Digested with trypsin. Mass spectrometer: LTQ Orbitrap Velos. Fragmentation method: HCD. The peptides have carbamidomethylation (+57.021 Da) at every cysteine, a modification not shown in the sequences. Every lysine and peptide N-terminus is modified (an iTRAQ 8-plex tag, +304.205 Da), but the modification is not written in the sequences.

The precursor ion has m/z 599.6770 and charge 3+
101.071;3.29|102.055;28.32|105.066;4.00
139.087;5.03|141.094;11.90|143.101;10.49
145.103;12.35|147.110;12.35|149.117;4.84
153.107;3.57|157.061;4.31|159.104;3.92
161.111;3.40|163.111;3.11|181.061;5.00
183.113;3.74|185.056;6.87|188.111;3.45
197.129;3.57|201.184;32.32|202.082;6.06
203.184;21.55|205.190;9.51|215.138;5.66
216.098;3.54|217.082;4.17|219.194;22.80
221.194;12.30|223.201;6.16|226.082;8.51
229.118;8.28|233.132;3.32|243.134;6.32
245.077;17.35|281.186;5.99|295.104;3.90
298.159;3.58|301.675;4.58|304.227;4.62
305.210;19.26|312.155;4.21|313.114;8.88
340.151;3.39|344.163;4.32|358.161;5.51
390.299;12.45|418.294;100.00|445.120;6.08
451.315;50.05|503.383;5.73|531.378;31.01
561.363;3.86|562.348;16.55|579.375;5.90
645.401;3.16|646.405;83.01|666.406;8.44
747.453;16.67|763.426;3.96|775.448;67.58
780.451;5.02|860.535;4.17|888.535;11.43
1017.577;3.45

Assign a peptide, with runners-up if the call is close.
LIDELENSQK
Assignment confidence: confident

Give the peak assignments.
Imm-Q	101.071
Imm-E	102.055
internal NS	202.082
internal EL-CO	215.138
internal SQ	216.098
internal DE-CO	217.082
internal ID	229.118
internal EL	243.134
internal DE	245.077
intact tag	305.210
internal IDE-H2O	340.151
internal IDE	358.161
a1	390.299
b1	418.294
y1	451.315
a2	503.383
b2	531.378
y2-H2O	561.363
y2-NH3	562.348
y2	579.375
b3	646.405
y3	666.406
a4	747.453
y4-NH3	763.426
b4	775.448
y4	780.451
a5	860.535
b5	888.535
b6	1017.577

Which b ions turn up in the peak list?
b1, b2, b3, b4, b5 and b6.